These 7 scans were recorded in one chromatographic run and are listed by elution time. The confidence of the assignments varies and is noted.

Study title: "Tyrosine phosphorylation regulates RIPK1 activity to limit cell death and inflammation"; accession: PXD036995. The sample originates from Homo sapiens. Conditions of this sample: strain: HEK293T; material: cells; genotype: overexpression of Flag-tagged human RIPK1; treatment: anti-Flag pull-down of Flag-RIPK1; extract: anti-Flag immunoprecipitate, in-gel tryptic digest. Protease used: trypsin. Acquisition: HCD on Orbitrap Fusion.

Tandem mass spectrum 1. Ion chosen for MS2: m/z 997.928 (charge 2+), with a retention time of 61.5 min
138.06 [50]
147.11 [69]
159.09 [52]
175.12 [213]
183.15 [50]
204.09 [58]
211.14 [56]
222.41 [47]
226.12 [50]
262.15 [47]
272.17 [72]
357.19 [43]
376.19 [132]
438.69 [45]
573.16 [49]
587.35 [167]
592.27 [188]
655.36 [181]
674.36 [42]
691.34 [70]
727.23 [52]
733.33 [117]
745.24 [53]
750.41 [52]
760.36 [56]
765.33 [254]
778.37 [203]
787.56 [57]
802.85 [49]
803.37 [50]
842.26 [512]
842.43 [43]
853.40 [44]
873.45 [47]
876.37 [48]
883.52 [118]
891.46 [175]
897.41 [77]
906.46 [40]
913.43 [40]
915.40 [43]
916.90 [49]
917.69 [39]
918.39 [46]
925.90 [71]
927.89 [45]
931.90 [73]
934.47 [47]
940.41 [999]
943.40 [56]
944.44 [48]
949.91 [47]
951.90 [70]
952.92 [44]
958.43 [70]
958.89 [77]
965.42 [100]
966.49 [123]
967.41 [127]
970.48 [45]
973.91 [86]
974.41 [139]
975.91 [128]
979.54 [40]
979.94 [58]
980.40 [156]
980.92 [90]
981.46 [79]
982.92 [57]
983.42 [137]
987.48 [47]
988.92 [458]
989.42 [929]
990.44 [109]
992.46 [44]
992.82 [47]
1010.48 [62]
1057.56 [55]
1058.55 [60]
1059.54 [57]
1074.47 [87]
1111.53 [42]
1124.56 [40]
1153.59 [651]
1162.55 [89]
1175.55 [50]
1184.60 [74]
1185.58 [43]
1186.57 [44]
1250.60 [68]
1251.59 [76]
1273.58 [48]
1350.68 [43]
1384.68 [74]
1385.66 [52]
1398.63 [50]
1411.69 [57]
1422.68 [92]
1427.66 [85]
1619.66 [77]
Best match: DSSTC[Carbamidomethyl]PGDYVLSVSENSR + a sodium ion in place of a proton (+21.982 Da) (site open) (90%)
Fragment ions: y(1) = 175.12, y(2) = 262.15, y(3) = 376.19, b(5) = 573.16, y(5) = 592.27, y(6) = 691.34, b(7) = 727.23, y(7)-18 = 760.36, y(7) = 778.37, b(8) = 842.26, y(8)-18 = 873.45, y(8) = 891.46, precursor-18(2+) = 988.92, precursor-17(2+) = 989.42, y(10) = 1153.59, y(11)-18 = 1250.60, y(11)-17 = 1251.59, y(13) = 1422.68, b(15) = 1619.66

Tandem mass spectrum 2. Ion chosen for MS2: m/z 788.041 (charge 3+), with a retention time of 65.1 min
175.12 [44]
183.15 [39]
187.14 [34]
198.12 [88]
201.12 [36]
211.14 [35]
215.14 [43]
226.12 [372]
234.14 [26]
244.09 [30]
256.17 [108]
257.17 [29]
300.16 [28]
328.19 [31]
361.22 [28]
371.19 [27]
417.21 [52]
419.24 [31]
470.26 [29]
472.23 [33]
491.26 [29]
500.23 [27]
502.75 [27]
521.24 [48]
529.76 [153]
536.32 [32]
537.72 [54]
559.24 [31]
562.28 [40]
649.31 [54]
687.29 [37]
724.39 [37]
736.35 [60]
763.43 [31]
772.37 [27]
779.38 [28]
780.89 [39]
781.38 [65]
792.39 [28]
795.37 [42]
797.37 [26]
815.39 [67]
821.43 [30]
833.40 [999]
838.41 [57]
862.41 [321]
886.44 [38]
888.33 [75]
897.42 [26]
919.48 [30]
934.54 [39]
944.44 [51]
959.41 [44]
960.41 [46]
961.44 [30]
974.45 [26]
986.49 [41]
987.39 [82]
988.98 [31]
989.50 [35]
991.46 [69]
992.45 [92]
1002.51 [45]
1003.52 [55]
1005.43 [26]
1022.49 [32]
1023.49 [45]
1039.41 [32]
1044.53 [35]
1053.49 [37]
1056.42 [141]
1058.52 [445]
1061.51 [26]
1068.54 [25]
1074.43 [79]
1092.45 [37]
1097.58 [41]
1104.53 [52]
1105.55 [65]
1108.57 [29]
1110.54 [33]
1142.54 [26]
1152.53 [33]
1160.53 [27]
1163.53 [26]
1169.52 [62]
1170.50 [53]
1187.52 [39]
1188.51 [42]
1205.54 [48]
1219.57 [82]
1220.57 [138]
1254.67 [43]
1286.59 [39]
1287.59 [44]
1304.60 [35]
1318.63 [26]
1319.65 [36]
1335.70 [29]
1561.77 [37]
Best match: ENFC[Trioxidation]NIHVSLVPQPSSTGEQK (35%)
Fragment ions: PQ-28 internal = 198.12, SL internal = 201.12, PQ internal = 226.12, b(2) = 244.09, y(8)(2+) = 417.21, y(9)-18(2+) = 472.23, y(10)-17(2+) = 521.24, y(10)(2+) = 529.76, b(9)-18(2+) = 537.72, PSSTGE internal = 559.24, y(5) = 562.28, y(7) = 736.35, y(8)-18 = 815.39, y(8) = 833.40, b(7)-18 = 888.33, y(9)-17 = 944.44, y(18)(2+) = 986.49, b(8)-18 = 987.39, y(10) = 1058.52, b(9)-18 = 1074.43, b(9) = 1092.45, b(10)-18 = 1187.52, b(10)-17 = 1188.51, b(10) = 1205.54, b(11)-18 = 1286.59, b(11)-18+i = 1287.59, b(11) = 1304.60

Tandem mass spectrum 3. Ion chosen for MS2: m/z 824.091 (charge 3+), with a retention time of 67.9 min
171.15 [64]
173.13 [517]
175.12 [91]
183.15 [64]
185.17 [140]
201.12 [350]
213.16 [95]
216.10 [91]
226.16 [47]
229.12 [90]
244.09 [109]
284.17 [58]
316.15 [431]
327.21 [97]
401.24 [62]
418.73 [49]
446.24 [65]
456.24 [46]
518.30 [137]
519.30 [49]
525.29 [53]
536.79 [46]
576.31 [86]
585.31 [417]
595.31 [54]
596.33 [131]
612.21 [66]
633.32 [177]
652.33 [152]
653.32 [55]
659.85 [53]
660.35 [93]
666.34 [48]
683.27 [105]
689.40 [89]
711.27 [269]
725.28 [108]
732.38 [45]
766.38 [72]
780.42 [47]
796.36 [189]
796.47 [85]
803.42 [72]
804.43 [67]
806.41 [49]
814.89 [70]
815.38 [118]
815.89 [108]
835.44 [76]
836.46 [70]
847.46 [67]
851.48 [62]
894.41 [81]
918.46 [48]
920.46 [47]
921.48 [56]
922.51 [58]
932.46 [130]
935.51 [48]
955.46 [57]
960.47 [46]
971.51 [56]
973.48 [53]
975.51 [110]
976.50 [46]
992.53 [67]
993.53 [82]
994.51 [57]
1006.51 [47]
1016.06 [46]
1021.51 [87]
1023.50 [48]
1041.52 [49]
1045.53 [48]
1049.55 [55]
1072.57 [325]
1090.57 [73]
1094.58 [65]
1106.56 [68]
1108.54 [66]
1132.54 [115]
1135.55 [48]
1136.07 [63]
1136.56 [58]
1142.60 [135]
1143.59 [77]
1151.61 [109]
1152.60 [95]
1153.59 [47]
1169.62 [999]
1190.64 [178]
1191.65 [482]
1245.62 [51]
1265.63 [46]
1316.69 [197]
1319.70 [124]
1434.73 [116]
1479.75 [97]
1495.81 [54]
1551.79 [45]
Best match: SLDITTSTTAYFPPGATLN[Deamidated]NKEK (95%)
Mods: deamidation on N19
Fragment ions: a(2) = 173.13, b(2) = 201.12, LD internal = 229.12, b(3) = 316.15, y(4) = 518.30, y(10)(2+) = 536.79, y(11)-18(2+) = 576.31, y(11)(2+) = 585.31, y(5) = 633.32, y(7) = 847.46, b(9) = 920.46, b(10)-18 = 973.48, y(9) = 975.51, y(19)(2+) = 1021.51, y(10) = 1072.57, y(21)(2+) = 1135.55, b(11)-18 = 1136.56, y(11)-18 = 1151.61, y(11)-17 = 1152.60, y(11) = 1169.62, y(12) = 1316.69, y(13) = 1479.75

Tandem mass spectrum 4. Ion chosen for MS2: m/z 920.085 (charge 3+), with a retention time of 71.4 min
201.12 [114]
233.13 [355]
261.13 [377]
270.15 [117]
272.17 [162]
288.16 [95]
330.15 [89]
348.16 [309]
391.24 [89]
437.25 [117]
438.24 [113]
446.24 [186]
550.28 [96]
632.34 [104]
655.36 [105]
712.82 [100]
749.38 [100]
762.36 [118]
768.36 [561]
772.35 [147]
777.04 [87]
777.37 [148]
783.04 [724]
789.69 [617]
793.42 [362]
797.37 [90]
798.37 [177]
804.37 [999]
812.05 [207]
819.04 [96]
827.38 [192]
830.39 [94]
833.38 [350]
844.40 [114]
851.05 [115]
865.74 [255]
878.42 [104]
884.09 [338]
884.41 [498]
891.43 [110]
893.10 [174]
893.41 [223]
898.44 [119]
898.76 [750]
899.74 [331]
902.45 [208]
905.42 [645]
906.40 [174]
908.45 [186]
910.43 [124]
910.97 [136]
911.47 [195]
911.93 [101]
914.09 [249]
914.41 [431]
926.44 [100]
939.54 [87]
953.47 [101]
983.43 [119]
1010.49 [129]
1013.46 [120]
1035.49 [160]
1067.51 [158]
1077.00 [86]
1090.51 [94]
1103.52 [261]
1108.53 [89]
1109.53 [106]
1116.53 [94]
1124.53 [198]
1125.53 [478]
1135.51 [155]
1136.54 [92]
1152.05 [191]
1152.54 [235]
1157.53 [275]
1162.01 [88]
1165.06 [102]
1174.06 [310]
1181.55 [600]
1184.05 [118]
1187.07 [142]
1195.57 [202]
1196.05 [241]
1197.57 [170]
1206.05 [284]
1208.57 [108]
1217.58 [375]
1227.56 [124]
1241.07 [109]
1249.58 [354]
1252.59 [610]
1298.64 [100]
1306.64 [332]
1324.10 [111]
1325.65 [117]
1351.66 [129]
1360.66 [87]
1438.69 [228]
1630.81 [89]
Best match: none found

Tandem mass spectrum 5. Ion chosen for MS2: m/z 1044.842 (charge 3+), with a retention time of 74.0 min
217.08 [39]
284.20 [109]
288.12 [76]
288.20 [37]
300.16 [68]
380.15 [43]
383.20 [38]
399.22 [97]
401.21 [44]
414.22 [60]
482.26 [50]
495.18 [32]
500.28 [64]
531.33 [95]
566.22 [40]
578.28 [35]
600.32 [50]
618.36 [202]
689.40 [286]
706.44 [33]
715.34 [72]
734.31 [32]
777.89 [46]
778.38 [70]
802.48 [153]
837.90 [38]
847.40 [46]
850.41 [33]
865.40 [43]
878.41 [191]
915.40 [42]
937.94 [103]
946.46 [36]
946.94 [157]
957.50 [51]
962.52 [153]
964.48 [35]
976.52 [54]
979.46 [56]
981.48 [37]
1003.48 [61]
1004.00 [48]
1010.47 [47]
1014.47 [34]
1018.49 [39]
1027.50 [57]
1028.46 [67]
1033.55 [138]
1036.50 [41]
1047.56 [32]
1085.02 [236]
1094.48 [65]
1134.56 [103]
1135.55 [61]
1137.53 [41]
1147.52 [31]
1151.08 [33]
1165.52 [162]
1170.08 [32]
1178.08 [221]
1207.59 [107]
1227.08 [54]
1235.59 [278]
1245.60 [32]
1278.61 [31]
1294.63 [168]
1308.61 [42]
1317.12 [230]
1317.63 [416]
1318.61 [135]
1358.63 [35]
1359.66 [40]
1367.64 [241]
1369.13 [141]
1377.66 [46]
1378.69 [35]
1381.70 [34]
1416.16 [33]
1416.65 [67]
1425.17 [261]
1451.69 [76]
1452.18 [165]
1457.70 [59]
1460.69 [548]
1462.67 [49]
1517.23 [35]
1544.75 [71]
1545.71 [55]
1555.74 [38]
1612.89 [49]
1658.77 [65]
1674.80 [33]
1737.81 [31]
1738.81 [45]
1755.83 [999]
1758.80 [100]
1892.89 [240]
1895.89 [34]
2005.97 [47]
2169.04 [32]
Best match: VLADTYDSVYLHPNSYSC[Propionamide]AC[Carbamidomethyl]LASGSVLR (90%)
Mods: propionamide on C18 and carbamidomethylation on C20
Fragment ions: DT internal = 217.08, b(3) = 284.20, ADT internal = 288.12, y(2) = 288.20, LAD internal = 300.16, DTY internal = 380.15, b(4) = 399.22, LADT internal = 401.21, YLH internal = 414.22, b(5)-18 = 482.26, b(5) = 500.28, y(5) = 531.33, y(6) = 618.36, y(7) = 689.40, y(8) = 802.48, b(8)-18 = 847.40, b(8) = 865.40, y(16)(2+) = 878.41, y(17)-18(2+) = 937.94, b(9)-18 = 946.46, y(17)(2+) = 946.94, y(9) = 962.52, y(18)(2+) = 1003.48, y(10) = 1033.55, y(19)(2+) = 1085.02, y(20)(2+) = 1134.56, y(21)(2+) = 1178.08, y(11) = 1207.59, y(22)-17(2+) = 1227.08, y(22)(2+) = 1235.59, y(12) = 1294.63, y(23)-17(2+) = 1308.61, y(23)(2+) = 1317.12, y(23)(2+)+i = 1317.63, y(24)-18(2+) = 1358.63, b(12)-18 = 1359.66, y(24)(2+) = 1367.64, b(12) = 1377.66, y(25)-18(2+) = 1416.16, y(25)-17(2+) = 1416.65, y(25)(2+) = 1425.17, y(26)-18(2+) = 1451.69, y(26)-18(2+)+i = 1452.18, y(13) = 1457.70, y(26)(2+) = 1460.69, y(27)(2+) = 1517.23, y(14) = 1544.75, y(15) = 1658.77, y(16)-18 = 1737.81, y(16)-17 = 1738.81, y(16) = 1755.83, y(17) = 1892.89, y(18) = 2005.97, y(19) = 2169.04

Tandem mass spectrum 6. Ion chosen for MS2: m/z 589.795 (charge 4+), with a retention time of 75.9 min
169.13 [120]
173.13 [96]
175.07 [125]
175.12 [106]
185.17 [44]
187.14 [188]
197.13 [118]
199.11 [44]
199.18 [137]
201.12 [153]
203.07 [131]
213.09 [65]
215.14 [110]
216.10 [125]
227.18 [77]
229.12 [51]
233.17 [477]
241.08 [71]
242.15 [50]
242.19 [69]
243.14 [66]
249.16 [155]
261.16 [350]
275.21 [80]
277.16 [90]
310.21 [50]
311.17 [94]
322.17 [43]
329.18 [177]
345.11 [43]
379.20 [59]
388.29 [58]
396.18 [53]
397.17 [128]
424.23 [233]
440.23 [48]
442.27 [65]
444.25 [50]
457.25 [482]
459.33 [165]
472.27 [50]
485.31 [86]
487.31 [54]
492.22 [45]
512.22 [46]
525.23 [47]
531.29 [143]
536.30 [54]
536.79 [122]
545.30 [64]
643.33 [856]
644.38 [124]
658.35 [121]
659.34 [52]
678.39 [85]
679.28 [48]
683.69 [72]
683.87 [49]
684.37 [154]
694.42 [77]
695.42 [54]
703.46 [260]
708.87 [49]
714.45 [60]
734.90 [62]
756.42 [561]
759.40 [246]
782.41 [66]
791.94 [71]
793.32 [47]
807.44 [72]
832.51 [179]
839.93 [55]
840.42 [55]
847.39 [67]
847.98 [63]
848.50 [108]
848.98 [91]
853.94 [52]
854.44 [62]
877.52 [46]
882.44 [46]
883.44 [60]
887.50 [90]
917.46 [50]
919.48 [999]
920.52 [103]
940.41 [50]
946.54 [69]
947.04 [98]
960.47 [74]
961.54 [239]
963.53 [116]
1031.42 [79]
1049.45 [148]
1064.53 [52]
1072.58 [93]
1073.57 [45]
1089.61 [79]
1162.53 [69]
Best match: PEQHWDFTAEDLKDLGEIGR (90%)
Mods: none
Specificity: one end was not made by the enzyme
Fragment ions: y(1) = 175.12, a(2) = 199.11, b(6)(2+) = 397.17, y(8)(2+) = 444.25, b(4) = 492.22, b(8)-18(2+) = 512.22, y(5) = 531.29, y(6) = 644.38, y(12)(2+) = 658.35, y(13)(2+) = 708.87, y(7) = 759.40, y(14)(2+) = 782.41, b(6) = 793.32, y(15)(2+) = 839.93, y(8) = 887.50, b(7) = 940.41

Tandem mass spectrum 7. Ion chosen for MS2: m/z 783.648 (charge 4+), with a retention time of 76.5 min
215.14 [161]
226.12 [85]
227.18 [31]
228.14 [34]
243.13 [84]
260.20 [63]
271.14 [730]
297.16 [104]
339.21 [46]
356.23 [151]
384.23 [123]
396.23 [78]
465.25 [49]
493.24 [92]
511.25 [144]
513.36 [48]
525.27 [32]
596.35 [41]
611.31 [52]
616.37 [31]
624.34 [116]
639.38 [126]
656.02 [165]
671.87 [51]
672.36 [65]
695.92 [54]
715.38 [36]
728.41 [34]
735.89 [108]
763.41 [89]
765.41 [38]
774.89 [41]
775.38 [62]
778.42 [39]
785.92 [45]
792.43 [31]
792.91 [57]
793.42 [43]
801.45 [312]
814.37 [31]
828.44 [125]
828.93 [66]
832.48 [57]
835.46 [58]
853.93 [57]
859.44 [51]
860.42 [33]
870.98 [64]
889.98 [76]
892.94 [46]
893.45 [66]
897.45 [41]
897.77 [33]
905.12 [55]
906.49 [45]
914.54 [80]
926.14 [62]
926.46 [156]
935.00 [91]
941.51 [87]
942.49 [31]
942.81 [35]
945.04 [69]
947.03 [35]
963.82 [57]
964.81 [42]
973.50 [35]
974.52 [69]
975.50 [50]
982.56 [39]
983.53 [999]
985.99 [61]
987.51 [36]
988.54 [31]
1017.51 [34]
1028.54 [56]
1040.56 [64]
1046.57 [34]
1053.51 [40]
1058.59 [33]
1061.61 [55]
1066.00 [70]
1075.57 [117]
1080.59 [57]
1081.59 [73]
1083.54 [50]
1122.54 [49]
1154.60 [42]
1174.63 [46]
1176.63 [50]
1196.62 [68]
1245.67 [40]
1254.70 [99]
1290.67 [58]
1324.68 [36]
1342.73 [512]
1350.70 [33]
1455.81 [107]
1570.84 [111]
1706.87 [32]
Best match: ALN[Deamidated]LAYSSIYGSYRNFVGPPHFQVIC[Carbamidomethyl]R with an M+1 precursor (20%); ALNLAYSSIYGSYRNFVGPPHFQVIC[Carbamidomethyl]R with an M+2 precursor (15%); ALNLAYSSIYGSYRN[Deamidated]FVGPPHFQVIC[Carbamidomethyl]R with an M+1 precursor (10%)
The 1 Da shift has two readings: isotope or deamidation.
Fragment ions, assuming the first: y(17)(2+) = 1017.51